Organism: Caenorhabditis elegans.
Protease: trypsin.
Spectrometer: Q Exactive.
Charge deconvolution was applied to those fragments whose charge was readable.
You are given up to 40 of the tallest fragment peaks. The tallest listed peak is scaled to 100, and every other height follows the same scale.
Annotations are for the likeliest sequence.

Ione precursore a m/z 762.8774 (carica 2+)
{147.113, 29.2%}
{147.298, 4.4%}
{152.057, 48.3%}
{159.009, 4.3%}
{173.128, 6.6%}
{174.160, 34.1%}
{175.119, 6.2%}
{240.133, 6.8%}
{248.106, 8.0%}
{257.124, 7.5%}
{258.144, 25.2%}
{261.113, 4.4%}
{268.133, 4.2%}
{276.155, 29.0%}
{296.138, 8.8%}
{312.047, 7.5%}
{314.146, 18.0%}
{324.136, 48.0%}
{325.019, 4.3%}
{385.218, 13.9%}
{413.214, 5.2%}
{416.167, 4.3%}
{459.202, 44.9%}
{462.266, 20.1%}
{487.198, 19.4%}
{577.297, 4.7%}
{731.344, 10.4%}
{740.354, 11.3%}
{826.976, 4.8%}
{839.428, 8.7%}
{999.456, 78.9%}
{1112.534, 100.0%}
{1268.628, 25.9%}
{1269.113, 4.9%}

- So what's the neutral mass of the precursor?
  The expression (m/z − 1.00728) × 2 evaluates to 1523.740 Da.

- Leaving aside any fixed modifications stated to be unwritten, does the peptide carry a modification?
  Yes, it bears carbamidomethylation on C7.

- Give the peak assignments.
  175.119,y1 +R
462.266,y4 +VTS
577.297,y5 +D
740.354,y6 +Y
839.428,y7 +V
999.456,y8 +C(cam)
1112.534,y9 +I
1268.628,y11 +GV
257.124,b3 +GAQ
314.146,b4 +G
413.214,b5 +V
296.138,b4-H2O
385.218,a5

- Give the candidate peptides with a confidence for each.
  GAQGVIC(cam)VYDVTSR, high

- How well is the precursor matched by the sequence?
  From the calculated m/z, 762.8774, an error of 0.0 ppm follows.

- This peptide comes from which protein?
  Ras-related protein Rab-18 (rab-18, Q8MXS1), residues 83 to 96.

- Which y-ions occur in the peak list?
  y1, y4, y5, y6, y7, y8, y9 and y11.